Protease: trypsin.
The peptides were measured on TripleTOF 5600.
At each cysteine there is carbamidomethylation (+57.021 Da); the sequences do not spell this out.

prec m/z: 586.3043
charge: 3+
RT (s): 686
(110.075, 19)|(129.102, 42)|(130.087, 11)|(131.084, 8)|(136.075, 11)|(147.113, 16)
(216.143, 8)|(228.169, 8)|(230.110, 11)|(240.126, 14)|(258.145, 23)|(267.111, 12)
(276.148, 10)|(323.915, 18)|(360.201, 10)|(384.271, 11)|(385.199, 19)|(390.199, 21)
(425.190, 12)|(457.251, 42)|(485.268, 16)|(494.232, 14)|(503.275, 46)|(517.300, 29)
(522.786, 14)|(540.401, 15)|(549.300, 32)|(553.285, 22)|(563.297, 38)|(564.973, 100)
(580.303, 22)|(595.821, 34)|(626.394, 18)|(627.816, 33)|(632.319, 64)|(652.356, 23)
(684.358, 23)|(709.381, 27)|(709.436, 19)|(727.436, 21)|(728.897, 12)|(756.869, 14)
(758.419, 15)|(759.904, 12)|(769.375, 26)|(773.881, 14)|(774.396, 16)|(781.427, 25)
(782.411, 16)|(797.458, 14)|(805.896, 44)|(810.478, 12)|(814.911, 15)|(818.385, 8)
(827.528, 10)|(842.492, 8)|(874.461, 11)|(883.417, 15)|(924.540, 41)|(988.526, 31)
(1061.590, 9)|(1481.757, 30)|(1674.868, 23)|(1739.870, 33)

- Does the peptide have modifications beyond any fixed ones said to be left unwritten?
  Yes, this peptide carries oxidation on M7.

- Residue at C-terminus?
  It is lysine (K).

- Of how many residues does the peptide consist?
  14 residues in total.

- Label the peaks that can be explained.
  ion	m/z
y1 +K	147.113
y3 +NE	390.199
y4 +L	503.275
y5 +E	632.319
y6 +H	769.375
y6++	385.199
y7 +N	883.417
y13+++	553.285
b2 +VK	228.169
b3 +R	384.271
b5 +LE	626.394
b6 +T	727.436
b8 +M[+15.9949]N	988.526
b9++ +H	563.297
b10++ +E	627.816
b11++ +L	684.358
b12 +N	1481.757
b13++ +E	805.896
y1-H2O	129.102
y1-NH3	130.087
y2-H2O	258.145
y4-H2O	485.268
y12-NH3++	756.869
b6-H2O	709.436
b7-CH4SO	810.478
prec-CH4SO+++	564.973
prec-H2O+++	580.303
int HE	267.111
int NHEL	494.232

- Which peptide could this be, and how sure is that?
  VKRLETM[+15.9949]NHELNEK
Estimated confidence: 99%